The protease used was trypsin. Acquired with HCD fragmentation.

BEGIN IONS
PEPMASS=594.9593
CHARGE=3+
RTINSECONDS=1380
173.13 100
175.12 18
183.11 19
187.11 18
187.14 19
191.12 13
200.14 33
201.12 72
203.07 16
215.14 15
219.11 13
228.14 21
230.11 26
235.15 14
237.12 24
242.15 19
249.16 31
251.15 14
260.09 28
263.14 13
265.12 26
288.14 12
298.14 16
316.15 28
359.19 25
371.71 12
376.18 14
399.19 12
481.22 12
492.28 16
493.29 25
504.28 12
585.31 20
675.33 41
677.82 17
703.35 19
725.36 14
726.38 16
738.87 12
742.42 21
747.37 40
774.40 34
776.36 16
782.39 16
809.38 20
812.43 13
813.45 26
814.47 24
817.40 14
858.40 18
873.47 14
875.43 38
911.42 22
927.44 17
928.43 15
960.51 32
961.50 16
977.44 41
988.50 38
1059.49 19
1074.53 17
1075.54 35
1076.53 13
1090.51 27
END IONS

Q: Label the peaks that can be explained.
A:
a2+ 173.13
b2+ 201.12
b6-H2O+ 675.33
y8+ 977.44
b3+ 316.15
y9+ 1090.51
y3+ 359.19
y6+ 703.35
b2-H2O+ 183.11
y11++ 677.82
b3-H2O+ 298.14
y12-H2O++ 725.36
y4-H2O++ 235.15
y7+ 817.40

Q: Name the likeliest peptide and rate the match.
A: {"LSDITYIC(cam)NSEKPDK": 0.99}
Likely co-fragmented peptide: INSVVGEINDK/2 at m/z 594.32, with b2+ 228.14, y3+ 376.18, y7+ 774.40, y8+ 873.47, y9+ 960.51